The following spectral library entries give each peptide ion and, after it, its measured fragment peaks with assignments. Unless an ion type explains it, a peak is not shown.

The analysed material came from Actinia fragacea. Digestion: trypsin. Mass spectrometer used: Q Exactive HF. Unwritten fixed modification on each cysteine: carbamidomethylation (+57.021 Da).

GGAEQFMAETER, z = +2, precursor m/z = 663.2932
883.396;100 "y7", 736.328;90 "y6", 605.288;57 "y5", 1011.455;47 "y8", 186.087;31 "b3"
315.129;23 "b4", 201.087;22 "int. AE", 405.208;22 "y3", 534.251;22 "y4", 994.428;21 "y8-NH3"
175.119;21 "y1", 258.108;14 "int. EQ", 240.098;12 "int. EQ-H2O", 497.226;12 "y8-H2O^2", 102.055;11 "Imm-E"
287.134;10 "y2-NH3", 297.118;10 "b4-H2O", 1140.493;9 "y9", 101.071;7 "Imm-Q", 120.081;7 "Imm-F"
129.066;7 "int. GA", 329.145;6 "int. AEQ", 443.188;6 "b5", 1122.485;5 "y9-H2O", 425.178;5 "b5-H2O"
304.161;5 "y2", 158.092;5 "a3", 115.050;5 "b2", 590.252;4 "b6", 104.053;4 "Imm-M"
993.440;4 "y8-H2O", 426.160;3 "b5-NH3", 173.092;3 "int. AE-CO", 572.245;3 "b6-H2O", 248.139;3 "int. QF-CO"
276.134;3 "int. QF", 231.098;2 "int. ET", 588.259;2 "y5-NH3", 387.194;2 "y3-H2O", 865.385;2 "y7-H2O"
388.180;2 "y3-NH3", 442.205;2 "y7^2", 516.241;2 "y4-H2O"
Confidence in the match: 99%

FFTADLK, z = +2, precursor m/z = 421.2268
120.081;100 "Imm-F", 267.148;26 "a2", 260.196;25 "y2", 547.307;24 "y5", 288.118;16 "int. TAD"
129.102;13 "y1-H2O", 147.112;13 "y1", 694.374;11 "y6", 375.222;6 "y3", 130.086;5 "y1-NH3"
446.259;5 "y4", 676.364;4 "y6-H2O", 221.128;4 "int. FT-CO", 295.143;4 "b2", 435.186;3 "int. FTAD"
173.091;3 "int. TA", 242.186;3 "y2-H2O", 201.123;2 "int. DL-CO", 249.123;2 "int. FT", 401.201;2 "int. TADL"
529.297;2 "y5-H2O", 229.118;2 "int. DL", 145.097;1 "int. TA-CO"
Confidence in the match: 99%

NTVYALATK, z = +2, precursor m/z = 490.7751
666.380;100 "y6", 129.102;75 "y1-H2O", 136.075;63 "Imm-Y", 147.112;59 "y1", 188.102;57 "a2"
216.097;50 "b2", 765.446;41 "y7", 198.086;38 "b2-H2O", 248.160;36 "y2", 130.086;32 "y1-NH3"
319.196;31 "y3", 503.315;31 "y5", 432.280;25 "y4", 297.155;19 "b3-H2O", 334.175;19 "int. VYA"
348.190;16 "int. YAL", 199.071;10 "b2-NH3", 419.226;9 "int. YALA", 315.165;8 "b3", 648.369;8 "y6-H2O"
482.257;8 "precursor-NH3^2"
Confidence in the match: 99%